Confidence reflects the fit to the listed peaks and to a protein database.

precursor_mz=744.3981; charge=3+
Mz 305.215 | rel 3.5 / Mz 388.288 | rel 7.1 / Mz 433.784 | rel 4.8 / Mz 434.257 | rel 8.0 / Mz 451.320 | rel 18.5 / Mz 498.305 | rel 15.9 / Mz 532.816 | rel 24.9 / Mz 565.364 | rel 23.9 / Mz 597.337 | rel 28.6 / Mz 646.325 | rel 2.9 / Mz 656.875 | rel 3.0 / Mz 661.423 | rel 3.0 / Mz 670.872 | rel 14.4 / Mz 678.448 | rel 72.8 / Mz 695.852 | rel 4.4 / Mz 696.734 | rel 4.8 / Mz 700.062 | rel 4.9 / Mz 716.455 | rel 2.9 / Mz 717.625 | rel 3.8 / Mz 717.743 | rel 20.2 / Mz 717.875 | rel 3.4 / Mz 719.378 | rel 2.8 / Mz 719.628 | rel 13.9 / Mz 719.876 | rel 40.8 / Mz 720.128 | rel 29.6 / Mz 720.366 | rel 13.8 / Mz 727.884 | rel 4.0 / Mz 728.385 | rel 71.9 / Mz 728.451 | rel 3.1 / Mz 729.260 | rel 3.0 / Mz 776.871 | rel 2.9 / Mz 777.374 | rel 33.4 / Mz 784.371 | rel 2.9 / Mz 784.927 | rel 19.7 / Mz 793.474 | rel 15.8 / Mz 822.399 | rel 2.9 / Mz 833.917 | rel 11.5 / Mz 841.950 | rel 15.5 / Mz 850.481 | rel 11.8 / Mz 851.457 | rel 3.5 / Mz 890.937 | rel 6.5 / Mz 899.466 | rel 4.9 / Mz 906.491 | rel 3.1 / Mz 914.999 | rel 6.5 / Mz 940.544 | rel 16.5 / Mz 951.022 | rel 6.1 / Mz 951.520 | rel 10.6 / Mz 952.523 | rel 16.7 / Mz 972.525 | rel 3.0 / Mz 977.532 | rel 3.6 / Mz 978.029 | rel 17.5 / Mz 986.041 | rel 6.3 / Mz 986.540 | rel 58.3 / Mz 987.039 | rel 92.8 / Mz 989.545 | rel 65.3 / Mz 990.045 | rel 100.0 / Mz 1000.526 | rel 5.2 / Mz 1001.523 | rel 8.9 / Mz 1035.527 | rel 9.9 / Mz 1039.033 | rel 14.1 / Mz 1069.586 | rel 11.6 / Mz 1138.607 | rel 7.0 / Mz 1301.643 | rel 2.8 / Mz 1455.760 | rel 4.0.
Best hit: (tmtpro)-EK(tmtpro)ES(ph)EFDLNK(tmtpro)
Confidence in the match: firm
Could also be: none
Monoisotopic mass: 2230.1704 Da | Mass error: +0.9 ppm | Share of listed intensity explained: 43% | Stretches of unproven order: none
Ion assignments:
Mz 305.215 | rel 3.5 | annotation intact tag / Mz 388.288 | rel 7.1 | annotation ? / Mz 433.784 | rel 4.8 | annotation b2++ / Mz 434.257 | rel 8.0 | annotation b1 / Mz 451.320 | rel 18.5 | annotation y1 / Mz 498.305 | rel 15.9 | annotation b3++ / Mz 532.816 | rel 24.9 | annotation b4-H3PO4++ / Mz 565.364 | rel 23.9 | annotation y2 / Mz 597.337 | rel 28.6 | annotation b5-H3PO4++ / Mz 646.325 | rel 2.9 | annotation b5++ / Mz 656.875 | rel 3.0 | annotation ? / Mz 661.423 | rel 3.0 | annotation y3-NH3 / Mz 670.872 | rel 14.4 | annotation b6-H3PO4++ / Mz 678.448 | rel 72.8 | annotation y3 / Mz 695.852 | rel 4.4 | annotation ? / Mz 696.734 | rel 4.8 | annotation ? / Mz 700.062 | rel 4.9 | annotation ? / Mz 716.455 | rel 2.9 | annotation ? / Mz 717.625 | rel 3.8 | annotation ? / Mz 717.743 | rel 20.2 | annotation ? / Mz 717.875 | rel 3.4 | annotation ? / Mz 719.378 | rel 2.8 | annotation ? / Mz 719.628 | rel 13.9 | annotation ? / Mz 719.876 | rel 40.8 | annotation ? / Mz 720.128 | rel 29.6 | annotation ? / Mz 720.366 | rel 13.8 | annotation ? / Mz 727.884 | rel 4.0 | annotation ? / Mz 728.385 | rel 71.9 | annotation b7-H3PO4++ / Mz 728.451 | rel 3.1 | annotation ? / Mz 729.260 | rel 3.0 | annotation ? / Mz 776.871 | rel 2.9 | annotation ? / Mz 777.374 | rel 33.4 | annotation b7++ / Mz 784.371 | rel 2.9 | annotation ? / Mz 784.927 | rel 19.7 | annotation b8-H3PO4++ / Mz 793.474 | rel 15.8 | annotation y4 / Mz 822.399 | rel 2.9 | annotation ? / Mz 833.917 | rel 11.5 | annotation b8++ / Mz 841.950 | rel 15.5 | annotation b9-H3PO4++ / Mz 850.481 | rel 11.8 | annotation y9-H3PO4++ / Mz 851.457 | rel 3.5 | annotation ? / Mz 890.937 | rel 6.5 | annotation b9++ / Mz 899.466 | rel 4.9 | annotation y9++ / Mz 906.491 | rel 3.1 | annotation ? / Mz 914.999 | rel 6.5 | annotation ? / Mz 940.544 | rel 16.5 | annotation y5 / Mz 951.022 | rel 6.1 | annotation ? / Mz 951.520 | rel 10.6 | annotation ? / Mz 952.523 | rel 16.7 | annotation ? / Mz 972.525 | rel 3.0 | annotation ? / Mz 977.532 | rel 3.6 | annotation ? / Mz 978.029 | rel 17.5 | annotation ? / Mz 986.041 | rel 6.3 | annotation ? / Mz 986.540 | rel 58.3 | annotation ? / Mz 987.039 | rel 92.8 | annotation ? / Mz 989.545 | rel 65.3 | annotation ? / Mz 990.045 | rel 100.0 | annotation ? / Mz 1000.526 | rel 5.2 | annotation ? / Mz 1001.523 | rel 8.9 | annotation ? / Mz 1035.527 | rel 9.9 | annotation ? / Mz 1039.033 | rel 14.1 | annotation ? / Mz 1069.586 | rel 11.6 | annotation y6 / Mz 1138.607 | rel 7.0 | annotation y7-H3PO4 / Mz 1301.643 | rel 2.8 | annotation ? / Mz 1455.760 | rel 4.0 | annotation b7-H3PO4.

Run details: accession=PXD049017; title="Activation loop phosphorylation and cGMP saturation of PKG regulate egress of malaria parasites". Species: Plasmodium falciparum 3D7. The sample: strain: 3D7; material: schizonts; treatment: compound 2 for 2 h then washout for 15 min; extract: phosphopeptides (SMOAC TiO2 and Fe-NTA), high pH reversed-phase fraction; tmt mix: PKG-GFP control, pkg T695A and pkg T695E lines (rapamycin treated), 3 biological x 2 technical replicates; fraction: 4. The proteins had been digested by trypsin. Spectra were recorded on Orbitrap Eclipse using CID fragmentation.